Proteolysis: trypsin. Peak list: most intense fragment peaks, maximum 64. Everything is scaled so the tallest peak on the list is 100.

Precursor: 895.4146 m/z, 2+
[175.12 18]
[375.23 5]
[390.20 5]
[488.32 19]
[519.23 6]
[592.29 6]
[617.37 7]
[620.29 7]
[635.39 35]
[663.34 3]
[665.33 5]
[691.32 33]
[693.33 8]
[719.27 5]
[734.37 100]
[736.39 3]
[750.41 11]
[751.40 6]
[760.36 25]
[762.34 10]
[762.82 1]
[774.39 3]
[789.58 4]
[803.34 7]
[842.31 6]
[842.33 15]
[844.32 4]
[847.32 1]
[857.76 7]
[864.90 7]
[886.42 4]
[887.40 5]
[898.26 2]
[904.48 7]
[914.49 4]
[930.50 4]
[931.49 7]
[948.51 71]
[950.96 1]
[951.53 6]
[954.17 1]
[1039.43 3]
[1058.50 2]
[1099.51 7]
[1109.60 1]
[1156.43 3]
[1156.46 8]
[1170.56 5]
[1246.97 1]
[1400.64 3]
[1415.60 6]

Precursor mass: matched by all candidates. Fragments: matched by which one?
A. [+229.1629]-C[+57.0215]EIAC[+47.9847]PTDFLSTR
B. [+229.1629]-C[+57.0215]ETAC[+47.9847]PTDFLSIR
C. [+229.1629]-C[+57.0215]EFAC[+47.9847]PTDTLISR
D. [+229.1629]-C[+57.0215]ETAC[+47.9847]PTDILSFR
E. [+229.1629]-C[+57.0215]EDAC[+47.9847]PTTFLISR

Answer B: [+229.1629]-C[+57.0215]ETAC[+47.9847]PTDFLSIR. b and y ion matches: 2 for A, 13 for B, 5 for C, 10 for D and 6 for E.

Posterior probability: 90%
Peak identities:
375.23 → y3
488.32 → y4
635.39 → y5
750.41 → y6
948.51 → y8
1099.51 → y9
1170.56 → y10
1400.64 → y12
390.20 → b1
620.29 → b3
691.32 → b4
842.33 → b5
1415.60 → b10
617.37 → y5-18
930.50 → y8-18
931.49 → y8-17
592.29 → a3
886.42 → p-18^2